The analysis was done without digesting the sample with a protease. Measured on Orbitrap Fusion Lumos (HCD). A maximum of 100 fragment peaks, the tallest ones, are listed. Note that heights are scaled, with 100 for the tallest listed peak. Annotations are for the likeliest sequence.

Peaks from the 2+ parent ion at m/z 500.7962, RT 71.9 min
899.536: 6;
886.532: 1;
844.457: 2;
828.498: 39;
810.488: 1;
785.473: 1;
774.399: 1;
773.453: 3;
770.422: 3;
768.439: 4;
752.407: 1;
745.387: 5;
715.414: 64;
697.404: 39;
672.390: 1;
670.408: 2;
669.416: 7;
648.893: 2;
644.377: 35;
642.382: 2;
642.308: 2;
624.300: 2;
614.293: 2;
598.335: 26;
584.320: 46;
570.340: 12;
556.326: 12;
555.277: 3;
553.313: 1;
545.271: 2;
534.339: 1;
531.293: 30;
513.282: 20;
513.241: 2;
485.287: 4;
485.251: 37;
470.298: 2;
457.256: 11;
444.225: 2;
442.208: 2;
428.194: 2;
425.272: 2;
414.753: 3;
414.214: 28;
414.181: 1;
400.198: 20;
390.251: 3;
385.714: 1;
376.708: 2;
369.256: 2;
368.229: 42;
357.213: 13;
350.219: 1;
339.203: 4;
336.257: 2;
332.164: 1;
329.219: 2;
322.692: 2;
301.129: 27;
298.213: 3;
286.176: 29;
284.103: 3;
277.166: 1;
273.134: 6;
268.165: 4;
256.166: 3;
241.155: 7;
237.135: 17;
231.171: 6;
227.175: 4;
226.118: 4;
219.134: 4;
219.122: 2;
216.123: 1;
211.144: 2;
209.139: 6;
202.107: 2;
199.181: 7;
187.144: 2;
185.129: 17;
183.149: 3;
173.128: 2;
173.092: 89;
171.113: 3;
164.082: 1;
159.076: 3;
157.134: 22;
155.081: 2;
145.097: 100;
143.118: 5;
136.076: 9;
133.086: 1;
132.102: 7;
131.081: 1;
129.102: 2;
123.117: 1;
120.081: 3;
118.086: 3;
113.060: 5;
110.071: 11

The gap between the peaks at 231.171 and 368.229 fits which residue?
Taking the difference yields 137.058, in agreement with histidine (H), residue mass 137.059.

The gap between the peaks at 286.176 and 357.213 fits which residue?
The separation is 71.037, consistent with alanine (A) at residue mass 71.037.

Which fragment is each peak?
y1 132.102 | y2 231.171 | y3 368.229 | y4 531.293 | y5 644.377 | y5++ 322.692 | y6 715.414 | y7 828.498 | y7++ 414.753 | y8 899.536 | b2 173.092 | b3 286.176 | b4 357.213 | b5 470.298 | b7 770.422 | b7++ 385.714 | y3-H2O 350.219 | y4-H2O 513.282 | b2-H2O 155.081 | b3-H2O 268.165 | b4-H2O 339.203 | b7-H2O 752.407 | b7-H2O++ 376.708 | a2 145.097 | a4 329.219 | internal AL-CO 157.134 | internal AL 185.129 | internal HV-CO 209.139 | internal HV 237.135 | internal ALA 256.166 | internal YH-CO 273.134 | internal LAI 298.213 | internal YH 301.129 | internal YHV 400.198 | internal IYH 414.214 | internal AIYH 485.251 | H immonium 110.071 | Y immonium 136.076

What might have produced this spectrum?
  TALAIYHVI - 0.99

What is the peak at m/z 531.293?
mz=531.293; ion=y4; description=the last 4 residues (YHVI), charge 1+